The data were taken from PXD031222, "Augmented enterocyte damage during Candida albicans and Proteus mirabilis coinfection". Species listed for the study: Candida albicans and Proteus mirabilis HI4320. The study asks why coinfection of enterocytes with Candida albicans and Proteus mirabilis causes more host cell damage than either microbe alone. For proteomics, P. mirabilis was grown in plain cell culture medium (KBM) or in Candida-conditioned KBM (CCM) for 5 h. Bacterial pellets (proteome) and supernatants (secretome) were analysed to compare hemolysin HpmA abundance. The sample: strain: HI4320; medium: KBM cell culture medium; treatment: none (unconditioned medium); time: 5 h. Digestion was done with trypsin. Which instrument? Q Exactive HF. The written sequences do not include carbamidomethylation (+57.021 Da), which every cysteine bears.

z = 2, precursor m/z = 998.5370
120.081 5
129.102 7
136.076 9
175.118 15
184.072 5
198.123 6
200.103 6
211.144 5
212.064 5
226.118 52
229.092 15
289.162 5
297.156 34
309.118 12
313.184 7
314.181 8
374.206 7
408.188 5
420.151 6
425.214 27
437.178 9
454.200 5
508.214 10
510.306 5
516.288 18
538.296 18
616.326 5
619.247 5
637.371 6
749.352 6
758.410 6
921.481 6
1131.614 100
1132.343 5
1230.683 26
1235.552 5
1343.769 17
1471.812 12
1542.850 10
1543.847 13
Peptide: NNPQAQLVPIYLENLNR (99%)
Monoisotopic mass: 1995.0538 Da
Precursor mass error: +2.8 ppm
Cleavages seen: 11 of 16
Protein match: Acyltransferase (PMI2194, B4F1R1)
Organism: Proteus mirabilis
Neutral mass: 1995.059 Da
Residues the ladder does not order: P3-Q4, P9-I10, L12-E13, N14-L15
Explained peaks: {"imm. Y": 136.076, "y1": 175.118, "PQ-CO internal": 198.123, "QA internal": 200.103, "PI internal": 211.144, "b2-NH3": 212.064, "PQ internal": 226.118, "b2": 229.092, "y2": 289.162, "PQA internal": 297.156, "b3-NH3": 309.118, "AQL internal": 313.184, "PIY internal": 374.206, "PQAQ internal": 425.214, "b4-NH3": 437.178, "b4": 454.200, "b5-NH3": 508.214, "y4": 516.288, "PQAQL internal": 538.296, "b7-NH3": 749.352, "y6": 758.410, "y7": 921.481, "y9": 1131.614, "y10": 1230.683, "y11": 1343.769, "y12": 1471.812, "y13": 1542.850, "y13+i": 1543.847}